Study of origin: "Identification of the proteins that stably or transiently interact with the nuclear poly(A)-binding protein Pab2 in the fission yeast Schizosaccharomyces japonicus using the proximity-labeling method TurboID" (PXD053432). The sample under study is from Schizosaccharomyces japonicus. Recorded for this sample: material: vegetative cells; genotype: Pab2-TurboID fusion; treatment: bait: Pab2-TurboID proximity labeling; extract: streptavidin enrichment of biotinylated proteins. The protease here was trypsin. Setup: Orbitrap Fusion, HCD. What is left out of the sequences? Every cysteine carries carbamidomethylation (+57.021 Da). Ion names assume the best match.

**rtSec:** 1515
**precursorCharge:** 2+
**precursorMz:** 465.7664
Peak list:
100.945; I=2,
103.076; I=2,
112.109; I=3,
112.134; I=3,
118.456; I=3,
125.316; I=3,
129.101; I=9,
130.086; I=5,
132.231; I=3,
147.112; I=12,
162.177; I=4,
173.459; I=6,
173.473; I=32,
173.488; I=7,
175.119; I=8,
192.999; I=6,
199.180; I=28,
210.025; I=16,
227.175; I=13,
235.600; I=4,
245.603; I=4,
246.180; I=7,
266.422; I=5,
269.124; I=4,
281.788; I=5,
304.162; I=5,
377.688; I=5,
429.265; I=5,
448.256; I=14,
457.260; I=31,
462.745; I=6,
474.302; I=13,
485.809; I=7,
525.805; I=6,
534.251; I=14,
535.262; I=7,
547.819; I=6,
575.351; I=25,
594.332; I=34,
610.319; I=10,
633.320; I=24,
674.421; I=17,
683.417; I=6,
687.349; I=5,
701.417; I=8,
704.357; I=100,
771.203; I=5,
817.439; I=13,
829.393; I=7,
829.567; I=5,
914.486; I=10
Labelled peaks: 175.119 [y(1)]; 199.180 [a(2)]; 227.175 [b(2)]; 304.162 [y(2)]; 534.251 [y(4)]; 633.320 [y(5)]; 704.357 [y(6)]; 817.439 [y(7)]
Likeliest peptide: LLAVTEER, probability 0.99
PTMs: none; Chemical formula: C40H71N11O14; Theoretical neutral mass: 929.5182 Da; Precursor mass error: +0.1 ppm; Explained intensity: 35%; Source protein: Eukaryotic translation initiation factor 3 subunit I (sum1, B6K1Q3); Residues: 108-115; Organism: Schizosaccharomyces japonicus; Measured neutral mass: 929.518 Da; Residues the ladder does not order: T5-E6